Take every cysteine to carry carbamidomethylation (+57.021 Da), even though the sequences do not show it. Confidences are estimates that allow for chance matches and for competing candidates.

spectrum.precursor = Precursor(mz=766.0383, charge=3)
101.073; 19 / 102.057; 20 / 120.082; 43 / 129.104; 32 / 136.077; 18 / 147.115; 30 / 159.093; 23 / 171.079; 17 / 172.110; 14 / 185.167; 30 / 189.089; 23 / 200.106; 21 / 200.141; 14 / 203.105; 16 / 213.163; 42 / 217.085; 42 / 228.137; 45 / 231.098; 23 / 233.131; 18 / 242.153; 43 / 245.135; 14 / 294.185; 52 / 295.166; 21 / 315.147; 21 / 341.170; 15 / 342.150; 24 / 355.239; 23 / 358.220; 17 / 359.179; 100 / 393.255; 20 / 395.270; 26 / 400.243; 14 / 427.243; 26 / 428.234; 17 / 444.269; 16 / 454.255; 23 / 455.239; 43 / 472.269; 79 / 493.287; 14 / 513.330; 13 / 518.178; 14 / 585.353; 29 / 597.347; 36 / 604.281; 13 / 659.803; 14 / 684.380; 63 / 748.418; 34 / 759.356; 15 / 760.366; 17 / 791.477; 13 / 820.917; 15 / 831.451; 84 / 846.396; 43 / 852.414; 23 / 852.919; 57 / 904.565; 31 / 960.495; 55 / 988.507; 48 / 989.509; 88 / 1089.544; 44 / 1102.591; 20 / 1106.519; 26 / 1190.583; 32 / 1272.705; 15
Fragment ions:
- y7, 831.45
- y6, 684.38
- y8, 960.50
- y2, 294.19
- y9, 1089.54
- immonium F, 120.08
- b8, 846.40
- b2, 217.09
- y5, 597.35
- y10, 1190.58
- y1-H2O, 129.10
- y1, 147.12
- b10, 1106.52
- a2, 189.09
- y3, 393.26
- immonium E, 102.06
- immonium Y, 136.08
- precursor-NH3^3, 760.37
- b7, 759.36
- b12-H2O^2, 659.80
- b5, 518.18
- b11^2, 604.28
Peptide call: TDDGEKISPYTEEFSGFVFK [0.99]
Molecular formula: C105H150N22O36
Monoisotopic mass: 2295.0583 Da
Precursor mass error: +15.1 ppm
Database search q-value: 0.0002
Protein: Peptide chain release factor 3 (prfC, A0AAW9K0V8)
Species: Carnobacterium maltaromaticum
Precursor neutral mass: 2295.093 Da
Stretches of unproven order: T1-D2, D3-E5, K6-I7, P9-Y10, G16-F17

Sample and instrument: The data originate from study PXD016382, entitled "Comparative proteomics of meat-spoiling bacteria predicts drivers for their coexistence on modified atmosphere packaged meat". The sample: material: bacterial cells; medium: meat simulation medium; time: exponential growth phase. The peptides result from digestion with trypsin. The fragmentation method was HCD, and the measurements were made on Q Exactive HF-X.